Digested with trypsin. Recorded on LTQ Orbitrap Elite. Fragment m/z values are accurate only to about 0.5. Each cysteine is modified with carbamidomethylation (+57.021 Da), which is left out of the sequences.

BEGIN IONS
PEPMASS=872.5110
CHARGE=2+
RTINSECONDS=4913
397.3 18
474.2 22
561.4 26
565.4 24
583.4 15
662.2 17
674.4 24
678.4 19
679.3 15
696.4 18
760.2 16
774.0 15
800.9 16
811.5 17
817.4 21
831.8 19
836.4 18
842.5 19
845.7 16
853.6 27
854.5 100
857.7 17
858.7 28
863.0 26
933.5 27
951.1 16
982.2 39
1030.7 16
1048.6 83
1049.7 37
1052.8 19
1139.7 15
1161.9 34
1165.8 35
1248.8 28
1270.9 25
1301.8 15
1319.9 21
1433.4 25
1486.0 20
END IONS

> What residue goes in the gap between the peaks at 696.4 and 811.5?
The difference is 115.1, which corresponds to aspartate (D), residue mass 115.0.

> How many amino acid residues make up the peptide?
17 amino acid residues.

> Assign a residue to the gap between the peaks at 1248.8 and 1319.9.
The interval measures 71.1 and matches alanine (A), residue mass 71.0.

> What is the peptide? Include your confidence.
VLVIASIDGTTLSDVLK
How sure: very high

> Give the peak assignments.
474.2 -> y4+ | 561.4 -> y5+ | 674.4 -> y6+ | 933.5 -> y9+ | 1048.6 -> y10+ | 1161.9 -> y11+ | 1248.8 -> y12+ | 1319.9 -> y13+ | 583.4 -> b6+ | 696.4 -> b7+ | 811.5 -> b8+ | 1270.9 -> b13+ | 1030.7 -> y10-H2O+ | 1301.8 -> y13-H2O+ | 565.4 -> b6-H2O+ | 678.4 -> b7-H2O+ | 1052.8 -> b11-H2O+ | 1165.8 -> b12-H2O+ | 1049.7 -> y10+ 13C

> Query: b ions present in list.
b6, b7, b8 and b13.

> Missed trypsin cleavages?
None were missed.